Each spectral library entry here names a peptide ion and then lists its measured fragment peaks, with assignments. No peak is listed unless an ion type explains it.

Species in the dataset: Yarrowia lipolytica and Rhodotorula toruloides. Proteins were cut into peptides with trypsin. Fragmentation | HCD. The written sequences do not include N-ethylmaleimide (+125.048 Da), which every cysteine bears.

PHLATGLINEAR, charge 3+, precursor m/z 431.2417
[110.07,4] <imm. H>;[158.09,4] <y1-NH3>;[175.12,13] <y1>;[228.13,3] <int IN>;[229.13,3] <y2-NH3>;[235.12,16] <b2>;[244.09,4] <int NE>;[245.12,2] <y4²⁺>;
[246.16,25] <y2>;[301.67,3] <y5²⁺>;[348.20,6] <b3>;[375.20,11] <y3>;[419.24,4] <b4>;[471.23,3] <y4-H2O>;[472.22,12] <y4-NH3>;[489.24,100] <y4>;
[549.31,11] <a6>;[559.30,9] <b11²⁺>;[577.31,42] <b6>;[585.30,5] <y5-NH3>;[602.33,33] <y5>;[662.40,18] <a7>;[672.38,8] <b7-H2O>;[690.39,48] <b7>
Estimated probability: 99%

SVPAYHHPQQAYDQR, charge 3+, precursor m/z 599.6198
[110.07,10] <imm. H>;[159.11,40] <a2>;[187.11,5] <b2>;[303.18,29] <y2>;[503.24,25] <y8²⁺>;[537.59,100] <y13³⁺>;[581.26,9] <y4>;[606.28,18] <int PAYHH>;
[721.83,14] <y11²⁺>;[757.35,20] <y12²⁺>;[780.36,11] <y6>;[805.88,91] <y13²⁺>;[1005.47,33] <y8>
Estimated probability: 99%